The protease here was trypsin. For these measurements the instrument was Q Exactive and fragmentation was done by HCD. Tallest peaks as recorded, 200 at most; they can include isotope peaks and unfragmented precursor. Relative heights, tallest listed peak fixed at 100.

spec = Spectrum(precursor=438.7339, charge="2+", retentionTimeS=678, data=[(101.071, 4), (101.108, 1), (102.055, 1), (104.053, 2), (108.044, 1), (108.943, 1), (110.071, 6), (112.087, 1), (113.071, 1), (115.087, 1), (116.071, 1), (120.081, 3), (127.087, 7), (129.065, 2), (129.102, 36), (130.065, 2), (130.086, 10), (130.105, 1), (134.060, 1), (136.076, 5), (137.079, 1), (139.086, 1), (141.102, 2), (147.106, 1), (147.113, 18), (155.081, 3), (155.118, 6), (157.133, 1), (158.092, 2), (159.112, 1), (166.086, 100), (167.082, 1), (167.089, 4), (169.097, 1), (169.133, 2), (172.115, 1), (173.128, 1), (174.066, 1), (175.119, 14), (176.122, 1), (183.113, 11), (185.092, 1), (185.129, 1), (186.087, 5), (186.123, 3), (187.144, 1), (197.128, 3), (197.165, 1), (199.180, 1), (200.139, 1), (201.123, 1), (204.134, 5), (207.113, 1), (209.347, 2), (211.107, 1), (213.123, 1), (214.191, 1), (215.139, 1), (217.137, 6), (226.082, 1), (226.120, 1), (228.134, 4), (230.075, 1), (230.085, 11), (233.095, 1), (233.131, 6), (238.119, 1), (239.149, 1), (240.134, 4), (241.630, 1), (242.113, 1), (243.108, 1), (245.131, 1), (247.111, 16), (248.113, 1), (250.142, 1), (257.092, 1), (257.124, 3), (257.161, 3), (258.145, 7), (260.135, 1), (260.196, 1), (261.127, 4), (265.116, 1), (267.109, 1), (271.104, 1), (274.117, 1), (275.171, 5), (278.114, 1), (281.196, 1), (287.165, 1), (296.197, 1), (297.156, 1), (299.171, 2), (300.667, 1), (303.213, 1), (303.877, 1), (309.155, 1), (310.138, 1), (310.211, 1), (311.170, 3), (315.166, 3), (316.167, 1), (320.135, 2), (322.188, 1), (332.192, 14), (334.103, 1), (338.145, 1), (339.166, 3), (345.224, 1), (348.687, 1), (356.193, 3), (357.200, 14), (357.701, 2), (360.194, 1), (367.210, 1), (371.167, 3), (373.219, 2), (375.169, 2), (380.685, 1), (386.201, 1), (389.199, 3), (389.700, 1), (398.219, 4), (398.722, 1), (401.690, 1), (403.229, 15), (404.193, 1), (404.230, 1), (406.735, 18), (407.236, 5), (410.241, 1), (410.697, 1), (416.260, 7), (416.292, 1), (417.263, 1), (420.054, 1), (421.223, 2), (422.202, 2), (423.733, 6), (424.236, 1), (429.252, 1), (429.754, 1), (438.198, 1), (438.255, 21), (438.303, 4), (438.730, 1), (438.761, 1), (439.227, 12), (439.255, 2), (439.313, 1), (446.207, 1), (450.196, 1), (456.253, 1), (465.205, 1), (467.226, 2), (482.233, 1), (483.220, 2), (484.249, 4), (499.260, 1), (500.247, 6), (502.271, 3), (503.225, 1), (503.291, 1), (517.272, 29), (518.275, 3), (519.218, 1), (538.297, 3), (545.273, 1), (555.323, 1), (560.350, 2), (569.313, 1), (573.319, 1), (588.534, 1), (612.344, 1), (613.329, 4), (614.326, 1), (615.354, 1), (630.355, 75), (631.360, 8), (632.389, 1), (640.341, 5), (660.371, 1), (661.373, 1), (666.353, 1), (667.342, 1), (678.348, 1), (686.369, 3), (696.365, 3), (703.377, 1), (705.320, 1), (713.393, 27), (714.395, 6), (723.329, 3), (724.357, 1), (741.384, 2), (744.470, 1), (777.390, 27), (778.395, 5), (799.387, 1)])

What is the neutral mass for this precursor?
It is 875.453 Da, since (m/z − 1.00728) × 2 gives that value.

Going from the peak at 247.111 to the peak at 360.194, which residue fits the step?
The observed gap, 113.083, agrees with the residue mass of leucine or isoleucine (L/I), 113.084.

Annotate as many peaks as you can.
ion	m/z
y1 +K	147.113
y2 +Q	275.171
y3 +G	332.192
y4 +A	403.229
y5 +N	517.272
y6 +L	630.355
y7 +M(+15.99)	777.390
y7++	389.199
b2 +VM(+15.99)	247.111
b3 +L	360.194
b5 +NA	545.273
y1-H2O	129.102
y1-NH3	130.086
y2-H2O	257.161
y2-NH3	258.145
y3-NH3	315.166
y4-NH3	386.201
y5-NH3	500.247
y6-NH3	613.329
y7-CH4SO	713.393
y7-CH4SO++	357.200
y7-NH3++	380.685
b2-CH4SO	183.113
b3-CH4SO	296.197
b4-CH4SO	410.241
b6-CH4SO	538.297
b7-CH4SO	666.353
precursor-CH4SO++	406.735
precursor++	438.730
int(NAG)	243.108
int(AGQ)	257.124
int(LNA)	299.171
int(LNAG)	356.193
int(NAGQ)	371.167
int(M(+15.99)LN)	375.169
int(M(+15.99)LNA)	446.207
immonium Q	101.071
immonium K	101.108
immonium M	104.053
y1-H2O M+1	130.105
b2 M+1	248.113
y3-NH3 M+1	316.167
y7-CH4SO++ M+1	357.701
y7++ M+1	389.700
y4 M+1	404.230
precursor-CH4SO++ M+1	407.236
y5 M+1	518.275
y6 M+1	631.360
y7-CH4SO M+1	714.395
y7 M+1	778.395

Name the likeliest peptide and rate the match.
VM(+15.99)LNAGQK, firm, 99%

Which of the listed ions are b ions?
b2, b3 and b5.